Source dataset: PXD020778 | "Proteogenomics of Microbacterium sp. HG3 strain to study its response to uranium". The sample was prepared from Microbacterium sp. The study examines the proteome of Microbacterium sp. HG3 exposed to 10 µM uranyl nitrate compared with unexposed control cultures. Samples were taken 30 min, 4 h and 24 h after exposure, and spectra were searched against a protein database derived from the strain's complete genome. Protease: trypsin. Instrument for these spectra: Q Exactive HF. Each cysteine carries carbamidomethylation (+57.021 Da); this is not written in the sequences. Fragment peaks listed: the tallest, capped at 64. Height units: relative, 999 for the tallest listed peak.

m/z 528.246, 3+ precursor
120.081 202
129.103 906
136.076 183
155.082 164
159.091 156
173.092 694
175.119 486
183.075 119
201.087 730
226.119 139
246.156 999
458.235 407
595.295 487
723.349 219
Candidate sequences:
1. EAAEATTWQHPDAR 90%
Modified residues: none
Matched intensity: 73%
Neutral mass: 1581.716 Da
Order taken from the database: E1-A2, A3-W8, P11-D12
Annotated peaks:
imm W	159.091
a(2)	173.092
y(1)	175.119
b(2)-H2O	183.075
b(2)	201.087
y(2)	246.156
y(4)	458.235
y(5)	595.295
y(6)	723.349